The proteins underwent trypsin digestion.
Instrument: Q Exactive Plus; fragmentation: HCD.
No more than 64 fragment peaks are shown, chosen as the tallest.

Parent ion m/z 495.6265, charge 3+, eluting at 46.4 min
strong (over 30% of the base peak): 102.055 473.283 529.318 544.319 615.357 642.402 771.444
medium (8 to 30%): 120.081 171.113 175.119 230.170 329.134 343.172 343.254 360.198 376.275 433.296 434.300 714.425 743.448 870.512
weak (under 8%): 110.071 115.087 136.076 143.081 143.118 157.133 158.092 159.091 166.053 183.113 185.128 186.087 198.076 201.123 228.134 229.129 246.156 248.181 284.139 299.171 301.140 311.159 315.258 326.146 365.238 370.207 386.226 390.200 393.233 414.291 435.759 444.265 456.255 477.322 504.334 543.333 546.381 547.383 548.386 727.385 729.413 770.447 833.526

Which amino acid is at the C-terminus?
Arginine, symbol R.

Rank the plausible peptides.
(+229.16)-LADLEVAALNAR (confidence 99%)

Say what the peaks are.
102.055 immonium E, 115.087 int AA-CO, 143.081 int AA, 143.118 int VA-CO, 157.133 int AL-CO, 158.092 y1-NH3, 171.113 int VA, 175.119 y1, 185.128 int AL, 186.087 int NA, 228.134 int LN, 229.129 y2-NH3, 230.170 cleaved tag, 246.156 y2, 299.171 int ALN, 315.258 a1, 343.172 y3-NH3, 343.254 b1, 360.198 y3, 370.207 int AALN, 414.291 b2, 456.255 y4-NH3, 473.283 y4, 529.318 b3, 544.319 y5, 615.357 y6, 642.402 b4, 714.425 y7, 743.448 a5, 771.444 b5, 870.512 b6

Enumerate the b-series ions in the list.
b1, b2, b3, b4, b5 and b6.

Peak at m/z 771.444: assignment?
m/z 771.444 is identified as b5, representing the first 5 residues (LADLE), charge 1+.

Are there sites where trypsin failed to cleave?
None present.

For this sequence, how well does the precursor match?
The theoretical value, m/z 495.6260, yields a relative error of +1.0 ppm.